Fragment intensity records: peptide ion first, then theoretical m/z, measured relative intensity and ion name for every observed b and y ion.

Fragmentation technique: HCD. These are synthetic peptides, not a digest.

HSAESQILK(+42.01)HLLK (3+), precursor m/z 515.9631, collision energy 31
793.529 | 100 y6,
640.269 | 83 b6,
680.445 | 79 y5,
753.353 | 34 b7,
425.178 | 31 b4,
906.614 | 31 y7,
587.304 | 30 b10++,
510.340 | 28 y4,
147.113 | 26 y1,
397.268 | 24 y6++,
512.210 | 22 b5,
704.912 | 18 y12++,
225.098 | 17 b2,
643.846 | 17 b11++,
260.197 | 13 y2,
866.437 | 12 b8,
373.281 | 10 y3,
1036.542 | 10 b9,
453.810 | 8 y7++,
340.726 | 6 y5++,
661.396 | 6 y11++,
296.135 | 5 b3,
320.638 | 5 b6++,
561.356 | 5 y9++,
625.877 | 4 y10++,
700.388 | 4 b12++,
255.674 | 3 y4++,
1121.704 | 3 y9,
256.609 | 2 b5++,
518.775 | 2 b9++

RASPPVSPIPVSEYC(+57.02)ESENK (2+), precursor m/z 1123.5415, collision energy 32
905.520 | 100 b9,
1341.563 | 55 y11,
261.156 | 32 y2,
608.352 | 29 b6,
695.383 | 29 b7,
477.230 | 25 y4,
1101.641 | 24 b11,
1317.716 | 22 b13,
315.178 | 21 b3,
766.304 | 20 y6,
1480.779 | 17 b14,
929.367 | 14 y7,
1145.442 | 14 y9,
1769.853 | 14 b16,
1188.674 | 11 b12,
1551.700 | 10 y13,
606.273 | 9 y5,
1985.927 | 9 b18,
1638.732 | 7 y14,
1931.906 | 7 y17,
390.198 | 6 y3,
1856.885 | 6 b17,
147.113 | 5 y1,
1640.810 | 4 b15,
228.146 | 3 b2,
501.790 | 3 b10++

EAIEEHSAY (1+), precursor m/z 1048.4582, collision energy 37
201.087 | 100 b2,
477.209 | 43 y4,
314.171 | 40 b3,
443.214 | 31 b4,
709.315 | 24 b6,
182.081 | 20 y1,
796.347 | 16 b7,
572.256 | 14 b5

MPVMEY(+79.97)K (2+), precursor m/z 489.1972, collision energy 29
423.677 | 100 y6++,
650.226 | 71 y4,
846.347 | 64 y6,
749.294 | 47 y5,
390.142 | 23 y2,
519.185 | 15 y3,
328.169 | 14 b3,
229.101 | 8 b2,
147.113 | 3 y1,
459.209 | 2 b4

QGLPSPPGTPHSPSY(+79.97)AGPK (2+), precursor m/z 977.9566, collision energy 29
736.832 | 100 y14++,
828.875 | 47 y16++,
1120.482 | 37 y10,
299.171 | 19 b3,
799.339 | 16 y7,
1375.604 | 15 y13,
886.371 | 13 y8,
1472.657 | 13 y14,
885.417 | 9 y17++,
483.256 | 8 b5,
301.187 | 7 y3,
1656.742 | 7 y16,
244.166 | 5 y2,
1278.551 | 5 y12,
1221.530 | 3 y11,
186.087 | 2 b2

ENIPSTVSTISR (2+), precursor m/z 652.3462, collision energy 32
947.516 | 100 y9,
244.093 | 48 b2,
850.463 | 15 y8,
474.261 | 11 y9++,
563.315 | 11 y5,
763.431 | 8 y7,
662.383 | 6 y6,
175.119 | 3 y1,
357.177 | 3 b3,
262.151 | 2 y2,
476.283 | 2 y4,
1060.600 | 2 y10,
530.803 | 1 y10++

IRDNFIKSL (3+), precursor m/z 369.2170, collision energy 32
499.262 | 100 b4,
347.229 | 69 y3,
646.331 | 43 b5,
385.219 | 33 b3,
132.102 | 15 y1,
460.313 | 15 y4,
270.192 | 13 b2,
219.134 | 11 y2,
759.415 | 9 b6

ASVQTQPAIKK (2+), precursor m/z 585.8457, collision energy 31
785.488 | 100 y7,
913.547 | 71 y8,
506.811 | 62 y9++,
556.382 | 62 y5,
147.113 | 40 y1,
159.076 | 37 b2,
275.208 | 26 y2,
550.327 | 22 y10++,
684.440 | 18 y6,
615.310 | 17 b6,
258.145 | 15 b3,
388.292 | 13 y3,
386.203 | 12 b4

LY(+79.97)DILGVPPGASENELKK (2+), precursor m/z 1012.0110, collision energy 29
1169.616 | 100 y11,
472.148 | 19 b3,
585.232 | 16 b4,
854.406 | 13 b7,
1325.706 | 10 y13,
755.338 | 8 b6,
698.316 | 4 b5,
1072.563 | 4 y10,
357.121 | 3 b2,
585.312 | 3 y11++,
975.511 | 3 y9,
1438.790 | 3 y14,
1268.684 | 2 y12,
147.113 | 1 y1,
631.377 | 1 y5

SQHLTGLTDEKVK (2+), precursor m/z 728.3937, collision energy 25
620.848 | 100 y11++,
719.393 | 60 y6,
990.547 | 54 y9,
353.157 | 30 b3,
466.241 | 28 b4,
1103.631 | 26 y10,
655.341 | 25 b12++,
567.289 | 17 b5,
889.499 | 17 y8,
503.319 | 13 y4,
737.394 | 5 b7,
953.469 | 5 b9,
1082.511 | 5 b10,
1240.690 | 5 y11,
147.113 | 4 y1,
216.098 | 4 b2,
246.181 | 3 y2